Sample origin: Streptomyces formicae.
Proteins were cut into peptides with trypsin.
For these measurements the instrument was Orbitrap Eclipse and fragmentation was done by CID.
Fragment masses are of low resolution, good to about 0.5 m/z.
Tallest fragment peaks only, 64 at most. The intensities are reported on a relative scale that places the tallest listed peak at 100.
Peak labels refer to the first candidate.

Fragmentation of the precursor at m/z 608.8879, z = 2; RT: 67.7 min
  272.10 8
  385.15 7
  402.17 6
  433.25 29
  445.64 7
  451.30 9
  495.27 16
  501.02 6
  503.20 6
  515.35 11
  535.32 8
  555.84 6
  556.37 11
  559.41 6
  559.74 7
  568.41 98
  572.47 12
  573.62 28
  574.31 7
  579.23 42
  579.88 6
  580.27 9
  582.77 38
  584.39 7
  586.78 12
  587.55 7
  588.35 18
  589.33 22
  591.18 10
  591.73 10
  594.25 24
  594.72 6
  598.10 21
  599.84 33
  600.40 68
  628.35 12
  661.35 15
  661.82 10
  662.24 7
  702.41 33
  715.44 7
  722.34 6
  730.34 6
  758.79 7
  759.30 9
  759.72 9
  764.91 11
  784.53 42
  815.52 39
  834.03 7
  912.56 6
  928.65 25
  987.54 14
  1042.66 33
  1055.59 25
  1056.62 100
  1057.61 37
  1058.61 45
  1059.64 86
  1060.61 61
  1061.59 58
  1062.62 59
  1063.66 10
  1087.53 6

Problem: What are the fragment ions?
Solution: 272.10 is y2-NH3; 385.15 is y3-NH3; 402.17 is y3; 433.25 is b1; 515.35 is y4; 572.47 is b3-NH3; 589.33 is b3; 599.84 is precursor-H2O 2+; 628.35 is y5; 702.41 is b4; 784.53 is y7; 815.52 is b5; 928.65 is b6; 1042.66 is b7

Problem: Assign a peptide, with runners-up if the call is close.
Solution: [TMTpro]-QGVLLLNR 0.99

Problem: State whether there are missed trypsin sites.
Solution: There are none.

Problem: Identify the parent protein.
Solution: Uracil-DNA glycosylase (ung, A0A291Q3C2), residues 121 to 128.